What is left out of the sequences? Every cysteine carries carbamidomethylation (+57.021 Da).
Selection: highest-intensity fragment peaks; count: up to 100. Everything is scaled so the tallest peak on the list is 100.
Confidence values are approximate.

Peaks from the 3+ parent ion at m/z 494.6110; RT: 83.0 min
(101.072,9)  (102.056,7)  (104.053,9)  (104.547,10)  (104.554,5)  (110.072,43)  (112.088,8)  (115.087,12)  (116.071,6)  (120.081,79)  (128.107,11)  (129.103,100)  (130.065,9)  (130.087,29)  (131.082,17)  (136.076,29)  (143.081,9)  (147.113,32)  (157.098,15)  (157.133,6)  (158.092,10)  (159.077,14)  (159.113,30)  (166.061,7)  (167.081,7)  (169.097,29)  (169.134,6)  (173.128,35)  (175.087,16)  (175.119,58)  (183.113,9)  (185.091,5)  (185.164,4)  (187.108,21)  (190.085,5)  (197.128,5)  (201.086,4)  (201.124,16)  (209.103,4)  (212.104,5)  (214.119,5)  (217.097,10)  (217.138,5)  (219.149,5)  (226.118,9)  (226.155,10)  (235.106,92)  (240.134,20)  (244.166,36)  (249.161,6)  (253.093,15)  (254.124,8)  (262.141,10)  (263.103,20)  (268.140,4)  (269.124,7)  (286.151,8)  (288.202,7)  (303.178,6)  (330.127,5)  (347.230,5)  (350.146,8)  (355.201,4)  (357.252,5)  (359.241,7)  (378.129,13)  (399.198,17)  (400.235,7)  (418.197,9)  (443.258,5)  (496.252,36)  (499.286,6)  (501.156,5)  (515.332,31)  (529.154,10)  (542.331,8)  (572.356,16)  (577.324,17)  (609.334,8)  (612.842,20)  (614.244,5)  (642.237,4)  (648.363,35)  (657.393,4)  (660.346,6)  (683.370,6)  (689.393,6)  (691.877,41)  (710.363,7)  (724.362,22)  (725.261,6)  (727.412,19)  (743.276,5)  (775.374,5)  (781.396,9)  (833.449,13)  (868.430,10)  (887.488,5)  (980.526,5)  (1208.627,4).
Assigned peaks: 175.119: y1 +R, 303.178: y2 +Q, 515.332: y4 +VL, 727.412: y6 +PD, 499.286: y8^2 +NR, 577.324: y10^2 +GV, 612.842: y11^2 +A, 648.363: y12^2 +A, 691.877: y13^2 +S, 187.108: b2 +VS, 158.092: y1-NH3, 286.151: y2-NH3, 355.201: y6-H2O^2, 980.526: y8-NH3, 683.370: y13-NH3^2, 169.097: b2-H2O, 240.134: b3-H2O, 159.113: a2, 101.072: Imm-Q, 112.088: Imm-R-NH3
Proposed peptides:
#1 VSAAGVNRPDVLQR: 99%
Modified residues: none
Calculated mass: 1480.8110 Da
Bond coverage: 9 of 13
Protein: NAD(P)H quinone oxidoreductase, PIG3 family (L490_3660, A0ABR4RL30)
Location: 34-47
Taxon: Bordetella bronchiseptica
Measured neutral mass: 1480.811 Da

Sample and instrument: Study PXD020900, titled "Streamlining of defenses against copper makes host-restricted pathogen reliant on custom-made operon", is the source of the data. organism=Bordetella bronchiseptica. Experimental condition: material: cells; medium: Stainer-Scholte medium. Digestion enzyme: trypsin. Acquisition instrument: Q Exactive.